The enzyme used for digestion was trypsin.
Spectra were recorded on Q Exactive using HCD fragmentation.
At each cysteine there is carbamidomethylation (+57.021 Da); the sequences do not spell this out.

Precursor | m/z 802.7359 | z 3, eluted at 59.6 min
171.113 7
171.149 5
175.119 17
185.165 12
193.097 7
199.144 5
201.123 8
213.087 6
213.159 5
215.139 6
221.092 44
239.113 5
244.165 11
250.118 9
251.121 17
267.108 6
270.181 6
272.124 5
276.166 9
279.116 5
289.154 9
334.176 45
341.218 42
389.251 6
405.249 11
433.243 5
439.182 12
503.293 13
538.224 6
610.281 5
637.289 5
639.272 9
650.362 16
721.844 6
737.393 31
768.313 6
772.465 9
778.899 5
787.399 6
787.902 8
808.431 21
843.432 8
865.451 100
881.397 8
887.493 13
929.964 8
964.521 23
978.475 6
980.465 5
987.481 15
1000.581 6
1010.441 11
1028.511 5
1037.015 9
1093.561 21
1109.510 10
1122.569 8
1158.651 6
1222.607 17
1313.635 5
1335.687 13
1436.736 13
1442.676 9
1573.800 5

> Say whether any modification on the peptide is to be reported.
Negative.

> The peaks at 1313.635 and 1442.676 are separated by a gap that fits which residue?
It works out to 129.041, which fits glutamate (E) (residue mass 129.043).

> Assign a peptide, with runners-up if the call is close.
YGLVDGVEHTLEEVGASFNITR
Confidence: 99%

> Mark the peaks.
171.113 = int GL; 175.119 = y1; 185.165 = int LV-CO; 193.097 = a2; 213.159 = int LV; 215.139 = int TL; 221.092 = b2; 239.113 = int HT; 267.108 = int EH; 270.181 = int GLV; 272.124 = int VDG; 276.166 = y2; 334.176 = b3; 389.251 = y3; 405.249 = a4; 433.243 = b4; 503.293 = y4; 650.362 = y5; 721.844 = b13++; 737.393 = y6; 787.399 = y14++; 787.902 = y14++ iso1; 808.431 = y7; 865.451 = y8; 929.964 = y17++; 964.521 = y9; 978.475 = y18-H2O++; 987.481 = y18++; 1028.511 = y19-NH3++; 1037.015 = y19++; 1093.561 = y10; 1222.607 = y11; 1313.635 = b12; 1335.687 = y12; 1436.736 = y13; 1442.676 = b13; 1573.800 = y14

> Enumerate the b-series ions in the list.
b2, b3, b4, b12 and b13.

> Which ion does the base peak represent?
mz=865.451; ion=y8; description=the last 8 residues (GASFNITR), charge 1+

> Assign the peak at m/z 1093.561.
It is y10 at m/z 1093.561: the last 10 residues (EVGASFNITR), charge 1+.

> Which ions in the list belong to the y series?
y1, y2, y3, y4, y5, y6, y7, y8, y9, y10, y11, y12, y13, y14, y17, y18 and y19.